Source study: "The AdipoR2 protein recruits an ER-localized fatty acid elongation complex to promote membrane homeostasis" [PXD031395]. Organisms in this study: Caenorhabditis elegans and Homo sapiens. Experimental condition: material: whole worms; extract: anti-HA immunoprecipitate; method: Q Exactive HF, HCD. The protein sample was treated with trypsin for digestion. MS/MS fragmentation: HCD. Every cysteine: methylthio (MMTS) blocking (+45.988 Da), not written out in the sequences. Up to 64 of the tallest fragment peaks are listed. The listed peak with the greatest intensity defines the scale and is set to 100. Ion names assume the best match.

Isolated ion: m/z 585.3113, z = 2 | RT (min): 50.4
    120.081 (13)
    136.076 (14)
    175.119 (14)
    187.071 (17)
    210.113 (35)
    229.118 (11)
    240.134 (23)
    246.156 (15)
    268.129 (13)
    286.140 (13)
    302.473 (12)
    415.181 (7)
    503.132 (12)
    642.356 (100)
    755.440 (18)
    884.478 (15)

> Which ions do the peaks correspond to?
175.119 [y1], 187.071 [b2], 229.118 [VE internal], 246.156 [y2], 268.129 [b3-18], 286.140 [b3], 415.181 [b4], 642.356 [y6], 755.440 [y7], 884.478 [y8]

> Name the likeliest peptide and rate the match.
EGVEIPLGEAR, probability 99%

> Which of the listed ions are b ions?
b2, b3 and b4.

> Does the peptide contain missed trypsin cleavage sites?
It has none.